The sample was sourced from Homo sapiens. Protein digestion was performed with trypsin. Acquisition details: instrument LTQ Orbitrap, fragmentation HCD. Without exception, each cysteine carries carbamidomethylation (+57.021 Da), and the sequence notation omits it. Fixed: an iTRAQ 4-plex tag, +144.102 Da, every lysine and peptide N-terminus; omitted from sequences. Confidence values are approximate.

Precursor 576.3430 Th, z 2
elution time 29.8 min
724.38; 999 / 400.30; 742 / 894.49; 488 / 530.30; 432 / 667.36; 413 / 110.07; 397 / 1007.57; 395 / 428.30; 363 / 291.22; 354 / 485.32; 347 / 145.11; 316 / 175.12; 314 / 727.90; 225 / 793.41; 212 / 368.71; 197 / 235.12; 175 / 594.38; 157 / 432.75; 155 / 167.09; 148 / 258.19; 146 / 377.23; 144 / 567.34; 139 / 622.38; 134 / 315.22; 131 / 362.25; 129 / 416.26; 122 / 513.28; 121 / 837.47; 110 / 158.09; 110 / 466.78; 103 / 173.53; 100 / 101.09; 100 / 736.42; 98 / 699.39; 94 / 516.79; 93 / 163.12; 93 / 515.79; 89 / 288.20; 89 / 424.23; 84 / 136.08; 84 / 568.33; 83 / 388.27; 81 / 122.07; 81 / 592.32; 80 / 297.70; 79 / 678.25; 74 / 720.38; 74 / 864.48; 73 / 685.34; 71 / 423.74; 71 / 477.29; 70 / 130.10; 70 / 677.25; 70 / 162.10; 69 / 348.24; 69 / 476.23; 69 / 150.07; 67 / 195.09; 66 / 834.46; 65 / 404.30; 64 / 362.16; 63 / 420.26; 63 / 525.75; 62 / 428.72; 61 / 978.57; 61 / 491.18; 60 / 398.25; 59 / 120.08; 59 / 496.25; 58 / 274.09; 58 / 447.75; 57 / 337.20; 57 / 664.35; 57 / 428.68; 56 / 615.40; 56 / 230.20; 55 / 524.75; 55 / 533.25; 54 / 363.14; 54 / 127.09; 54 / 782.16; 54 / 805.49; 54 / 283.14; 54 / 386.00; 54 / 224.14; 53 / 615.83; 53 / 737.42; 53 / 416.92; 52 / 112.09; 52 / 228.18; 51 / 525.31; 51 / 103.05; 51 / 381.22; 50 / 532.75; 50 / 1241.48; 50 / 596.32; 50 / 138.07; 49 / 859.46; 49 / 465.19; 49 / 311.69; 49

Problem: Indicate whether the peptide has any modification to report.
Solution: None.

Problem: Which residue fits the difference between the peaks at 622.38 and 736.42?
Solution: That is a gap of 114.04, so it matches asparagine (N) (residue mass 114.04).

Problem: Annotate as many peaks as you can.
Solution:
immonium H: 110.07
immonium R-NH3: 112.09
cleaved tag: 145.11
y1-NH3: 158.09
internal GH-CO: 167.09
y1: 175.12
internal GH: 195.09
a1: 230.20
b1: 258.19
y2: 288.20
b5 2+: 311.69
b2: 315.22
b6 2+: 368.71
y3-H2O: 398.25
a3: 400.30
y3: 416.26
b7-H2O 2+: 423.74
b7-NH3 2+: 424.23
b3: 428.30
b7 2+: 432.75
y8 2+: 447.75
b4: 485.32
y4-NH3: 513.28
y4: 530.30
prec-H2O 2+: 567.34
a5: 594.38
b5: 622.38
y5: 667.36
y6: 724.38
b6: 736.42
y7: 837.47
b7: 864.48
y8: 894.49

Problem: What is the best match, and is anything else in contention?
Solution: LGLGHNQIR 99%

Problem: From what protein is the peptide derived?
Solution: Biglycan (BGN, P21810), residues 258 to 266.

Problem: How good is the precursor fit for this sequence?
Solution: Taking 576.3419 as the calculated m/z, the error equals +1.9 ppm.

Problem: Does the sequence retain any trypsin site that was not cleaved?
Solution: No missed cleavages.